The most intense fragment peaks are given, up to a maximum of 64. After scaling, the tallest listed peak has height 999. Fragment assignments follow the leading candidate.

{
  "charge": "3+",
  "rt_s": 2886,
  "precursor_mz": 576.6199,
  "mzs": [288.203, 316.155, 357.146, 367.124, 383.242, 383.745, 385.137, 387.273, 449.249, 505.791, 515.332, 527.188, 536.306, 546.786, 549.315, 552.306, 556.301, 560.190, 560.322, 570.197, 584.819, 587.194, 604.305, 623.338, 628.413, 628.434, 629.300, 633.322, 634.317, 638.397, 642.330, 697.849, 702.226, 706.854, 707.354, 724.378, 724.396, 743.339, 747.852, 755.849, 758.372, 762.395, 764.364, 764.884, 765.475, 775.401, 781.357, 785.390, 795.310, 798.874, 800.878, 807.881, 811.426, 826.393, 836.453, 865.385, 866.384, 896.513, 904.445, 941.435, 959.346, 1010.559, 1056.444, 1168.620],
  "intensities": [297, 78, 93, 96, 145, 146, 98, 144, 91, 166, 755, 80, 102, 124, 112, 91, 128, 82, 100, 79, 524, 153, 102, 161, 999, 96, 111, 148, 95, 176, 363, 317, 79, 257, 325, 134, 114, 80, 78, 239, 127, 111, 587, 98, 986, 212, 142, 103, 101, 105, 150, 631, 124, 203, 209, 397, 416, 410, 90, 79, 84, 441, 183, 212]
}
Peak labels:
b3	316.155
y6 2+	383.242
y3	387.273
y8 2+	505.791
y4	515.332
y9 2+	556.301
y10 2+	584.819
y5	628.413
y11-H2O 2+	633.322
y11 2+	642.330
y12-H2O 2+	697.849
y12 2+	706.854
y12 2+ iso1	707.354
y13-NH3 2+	755.849
y13 2+	764.364
y6	765.475
y14-H2O 2+	798.874
y14 2+	807.881
y7	896.513
y8	1010.559
y10	1168.620
Top hit: LSDEDGTNMHLQLVR 0.99
Mods: none
Molecular formula: C71H118N22O26S
Theoretical neutral mass: 1726.8308 Da
Precursor error: +4.1 ppm
Backbone bonds with an ion: 12 of 14
Protein match: N-terminal EF-hand calcium-binding protein 2 (NECAB2, Q7Z6G3)
Position in protein: 275-289
Organism: Homo sapiens
Residues the ladder does not order: L13-R15

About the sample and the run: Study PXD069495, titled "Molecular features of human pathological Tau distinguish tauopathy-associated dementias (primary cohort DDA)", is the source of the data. Sample organism: Homo sapiens. Protease: trypsin. The instrument used was timsTOF Pro.